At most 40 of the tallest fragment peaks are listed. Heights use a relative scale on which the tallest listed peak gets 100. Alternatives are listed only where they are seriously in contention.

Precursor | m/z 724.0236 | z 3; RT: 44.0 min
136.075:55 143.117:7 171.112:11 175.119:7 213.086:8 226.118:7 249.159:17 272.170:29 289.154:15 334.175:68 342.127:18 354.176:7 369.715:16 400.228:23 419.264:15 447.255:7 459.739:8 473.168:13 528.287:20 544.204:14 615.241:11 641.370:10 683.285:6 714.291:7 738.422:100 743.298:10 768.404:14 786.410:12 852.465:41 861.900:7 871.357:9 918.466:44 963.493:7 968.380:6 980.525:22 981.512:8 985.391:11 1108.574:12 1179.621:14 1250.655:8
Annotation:
y1 +R 175.119
y2 +P 272.170
y3 +Q 400.228
y4 +Q 528.287
y5 +L 641.370
y6 +P 738.422
y6++ 369.715
y7 +N 852.465
y8 +Q 980.525
y9 +Q 1108.574
y10 +A 1179.621
y11 +A 1250.655
b2 +VA 171.112
b3 +Y 334.175
b4 +I 447.255
y8-NH3 963.493
a2 143.117
a4 419.264
PD internal 213.086
QP internal 226.118
PDE internal 342.127
QQP internal 354.176
PDEM internal 473.168
PDEMA internal 544.204
PDEMAA internal 615.241
immonium Y 136.075
Possible sequences:
1. VAYIPDEMAAQQNPLQQPR picked at isotope +1 [90%]
Modified residues: none; Explained intensity: 76%; Backbone bonds with an ion: 14 of 18; Protein match: Insulin-like growth factor 2 mRNA-binding protein 3 (IGF2BP3, O00425); Organism: Homo sapiens; Neutral mass: 2169.049 Da (M+1 peak); Stretches of unproven order: V1-A2, P5-M8

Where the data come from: organism=Homo sapiens. Proteolytic enzyme: trypsin. The method of fragmentation was HCD.